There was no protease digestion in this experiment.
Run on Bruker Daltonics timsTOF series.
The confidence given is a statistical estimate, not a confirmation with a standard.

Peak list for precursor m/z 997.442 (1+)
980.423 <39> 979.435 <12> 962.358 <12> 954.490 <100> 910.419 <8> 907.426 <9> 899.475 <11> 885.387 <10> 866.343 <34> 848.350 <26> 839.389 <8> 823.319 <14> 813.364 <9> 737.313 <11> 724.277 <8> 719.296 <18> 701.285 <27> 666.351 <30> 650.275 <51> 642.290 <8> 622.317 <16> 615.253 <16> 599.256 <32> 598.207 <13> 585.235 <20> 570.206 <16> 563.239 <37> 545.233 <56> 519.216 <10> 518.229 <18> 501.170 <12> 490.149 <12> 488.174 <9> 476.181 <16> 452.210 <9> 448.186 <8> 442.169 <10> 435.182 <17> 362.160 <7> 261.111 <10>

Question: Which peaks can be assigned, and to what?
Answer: 813.364 y7, 910.419 y8 +P, 435.182 b4, 563.239 b5 +Q, 650.275 b6 +S, 737.313 b7 +S, 866.343 b8 +E, 545.233 b5-H2O, 719.296 b7-H2O, 848.350 b8-H2O, 979.435 p-H2O, 980.423 p-NH3

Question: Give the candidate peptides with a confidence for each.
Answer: SPYSQSSEL
Probability correct: 95%
Close rivals: SRQM(ox)MSEL 5%
Another sequence also explains some of the peaks.